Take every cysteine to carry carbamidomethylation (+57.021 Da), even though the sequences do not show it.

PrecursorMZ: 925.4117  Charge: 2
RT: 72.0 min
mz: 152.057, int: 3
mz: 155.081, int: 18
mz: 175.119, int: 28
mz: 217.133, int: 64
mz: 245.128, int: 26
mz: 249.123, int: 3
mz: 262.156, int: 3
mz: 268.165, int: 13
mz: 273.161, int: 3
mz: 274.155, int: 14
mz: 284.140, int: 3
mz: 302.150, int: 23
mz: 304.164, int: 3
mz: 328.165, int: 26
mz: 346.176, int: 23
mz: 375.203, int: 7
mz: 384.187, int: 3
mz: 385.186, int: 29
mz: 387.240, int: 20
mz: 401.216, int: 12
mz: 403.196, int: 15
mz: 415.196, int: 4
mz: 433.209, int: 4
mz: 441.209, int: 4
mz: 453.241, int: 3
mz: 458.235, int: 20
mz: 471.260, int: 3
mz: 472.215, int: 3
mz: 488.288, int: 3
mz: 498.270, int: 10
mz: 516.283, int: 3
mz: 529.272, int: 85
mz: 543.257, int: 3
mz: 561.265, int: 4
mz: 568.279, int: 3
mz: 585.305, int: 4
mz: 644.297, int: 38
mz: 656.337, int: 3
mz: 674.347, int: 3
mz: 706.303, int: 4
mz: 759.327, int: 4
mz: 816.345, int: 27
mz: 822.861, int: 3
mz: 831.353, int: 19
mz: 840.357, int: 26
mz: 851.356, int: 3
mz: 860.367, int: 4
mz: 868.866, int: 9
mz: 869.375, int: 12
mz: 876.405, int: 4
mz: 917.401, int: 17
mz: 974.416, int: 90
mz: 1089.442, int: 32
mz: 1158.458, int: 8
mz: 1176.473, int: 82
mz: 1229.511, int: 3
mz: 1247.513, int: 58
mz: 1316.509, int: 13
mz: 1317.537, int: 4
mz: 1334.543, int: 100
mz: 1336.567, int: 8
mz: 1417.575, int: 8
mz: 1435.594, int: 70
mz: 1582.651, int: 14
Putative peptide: IGPFTSASDGTGDDAGPER
Confidence in the match: 99%
Monoisotopic mass: 1848.8126 Da
Cleavages seen: 18 of 18
Source protein: Homocysteine S-methyltransferase family protein (SPO1884, Q5LS84)
Marked peaks: 155.081 = int GP; 175.119 = y1; 217.133 = int PF-CO; 245.128 = int PF; 249.123 = int FT; 268.165 = b3; 302.150 = int GPF; 304.164 = y2; 328.165 = int PFT-H2O; 346.176 = int PFT; 384.187 = y3-NH3; 401.216 = y3; 403.196 = int GPFT; 433.209 = int PFTS; 441.209 = y4-NH3; 458.235 = y4; 488.288 = a5; 498.270 = b5-H2O; 516.283 = b5; 529.272 = y5; 585.305 = b6-H2O; 644.297 = y6; 656.337 = b7-H2O; 674.347 = b7; 759.327 = y7; 816.345 = y8; 831.353 = y17-H2O++; 840.357 = y17++; 860.367 = y18-NH3++; 868.866 = y18++; 869.375 = y18++ M+1; 876.405 = b9; 917.401 = y9; 974.416 = y10; 1089.442 = y11; 1158.458 = y12-H2O; 1176.473 = y12; 1229.511 = y13-H2O; 1247.513 = y13; 1334.543 = y14; 1417.575 = y15-H2O; 1435.594 = y15; 1582.651 = y16

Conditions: Organisms in this study: Alteromonas macleodii and Ruegeria pomeroyi DSS-3. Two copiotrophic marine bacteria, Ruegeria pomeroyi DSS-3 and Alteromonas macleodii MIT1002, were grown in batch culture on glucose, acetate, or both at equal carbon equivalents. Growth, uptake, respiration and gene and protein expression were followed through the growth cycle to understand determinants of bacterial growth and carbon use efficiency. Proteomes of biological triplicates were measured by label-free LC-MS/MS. Sample details: strain: DSS-3; material: cells; medium: acetate. The proteins had been digested by trypsin. The mass spectrometer was Orbitrap Fusion.